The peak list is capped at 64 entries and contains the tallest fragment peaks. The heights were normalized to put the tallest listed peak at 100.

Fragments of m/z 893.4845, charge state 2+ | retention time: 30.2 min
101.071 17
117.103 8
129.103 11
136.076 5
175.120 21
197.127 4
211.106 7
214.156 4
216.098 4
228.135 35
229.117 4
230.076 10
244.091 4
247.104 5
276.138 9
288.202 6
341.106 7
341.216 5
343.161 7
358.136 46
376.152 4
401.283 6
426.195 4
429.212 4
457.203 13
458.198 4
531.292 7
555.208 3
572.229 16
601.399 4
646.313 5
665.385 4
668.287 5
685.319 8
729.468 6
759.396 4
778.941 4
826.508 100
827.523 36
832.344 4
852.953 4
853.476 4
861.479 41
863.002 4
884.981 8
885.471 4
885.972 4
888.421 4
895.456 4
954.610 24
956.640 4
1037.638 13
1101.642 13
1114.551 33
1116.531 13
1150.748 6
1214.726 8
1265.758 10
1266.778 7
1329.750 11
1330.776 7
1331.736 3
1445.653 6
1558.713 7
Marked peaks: imm. Q 101.071 | y1 175.120 | internal DQ-CO 216.098 | internal QV 228.135 | internal DL 229.117 | b2 230.076 | internal DQ 244.091 | internal M(ox)K 276.138 | y2 288.202 | b3-NH3 341.106 | internal DQV 343.161 | b3 358.136 | internal DLM(ox) 376.152 | y3 401.283 | a4 429.212 | b4 457.203 | b5-NH3 555.208 | b5 572.229 | y5 601.399 | y12 2+ 665.385 | b6-NH3 668.287 | b6 685.319 | y7 729.468 | y14 2+ 778.941 | y8 826.508 | b7 832.344 | prec-CH4SO 2+ 861.479 | prec-NH3 2+ 884.981 | y9 954.610 | y10-CH4SO 1037.638 | y10 1101.642 | y11 1214.726 | y12-CH4SO 1265.758 | y12 1329.750
Top hit: NDQVDLM(ox)KPGATVILR
ID confidence: 0.99
PTMs: oxidation on M7; Cleavages seen: 12 of 15; Protein: Uncharacterized protein At4g28440 (At4g28440, O49453); Residues: 87-102

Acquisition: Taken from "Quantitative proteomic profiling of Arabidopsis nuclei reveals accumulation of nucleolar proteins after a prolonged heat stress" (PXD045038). The sample is from Arabidopsis thaliana. Sample conditions: strain: Col-0; material: seedling nuclei; time: 15-day-old seedlings; medium: MS medium with 1% sucrose; extract: nuclear protein extract. Protease used: trypsin. Acquired on Q Exactive Plus.